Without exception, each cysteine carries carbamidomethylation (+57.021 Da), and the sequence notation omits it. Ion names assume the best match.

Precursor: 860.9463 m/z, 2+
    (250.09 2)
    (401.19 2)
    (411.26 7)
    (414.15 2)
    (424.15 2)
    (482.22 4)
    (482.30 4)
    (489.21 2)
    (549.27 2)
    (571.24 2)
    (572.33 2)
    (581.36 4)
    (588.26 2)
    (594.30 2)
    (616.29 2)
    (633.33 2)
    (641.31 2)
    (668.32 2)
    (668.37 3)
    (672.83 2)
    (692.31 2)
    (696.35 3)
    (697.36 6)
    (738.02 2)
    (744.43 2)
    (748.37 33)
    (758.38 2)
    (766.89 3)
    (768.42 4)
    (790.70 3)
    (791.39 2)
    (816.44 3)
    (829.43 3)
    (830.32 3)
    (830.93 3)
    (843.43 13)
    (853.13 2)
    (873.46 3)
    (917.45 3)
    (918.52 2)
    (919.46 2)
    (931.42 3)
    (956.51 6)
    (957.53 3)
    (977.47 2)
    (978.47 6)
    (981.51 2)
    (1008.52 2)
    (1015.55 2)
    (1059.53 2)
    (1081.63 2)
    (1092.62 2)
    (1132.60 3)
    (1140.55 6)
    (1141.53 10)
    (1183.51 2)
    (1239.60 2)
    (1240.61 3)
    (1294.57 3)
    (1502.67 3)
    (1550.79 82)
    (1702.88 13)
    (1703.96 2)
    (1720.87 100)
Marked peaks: 692.31 y6, 791.39 y7 +V, 977.47 y8 +W, 1239.60 y10 +VY, 1550.79 y12 +PK(+86.04), 482.30 b4, 581.36 b5 +V, 744.43 b6 +Y, 766.89 y12-H2O^2+, 411.26 PK(+86.04)V internal
Top hit: GLPK(+86.04)VYWVEESTAR
Conf.: 35%
Alternative assignments: other (65%)
Neutral mass: 1719.878 Da

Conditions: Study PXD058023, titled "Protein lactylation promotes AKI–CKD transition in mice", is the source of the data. The sample comes from Mus musculus. Peptides were generated by digestion with trypsin. Acquisition was done on timsTOF Pro. Fragment peaks have been charge-reduced to 1+ wherever their charge could be determined.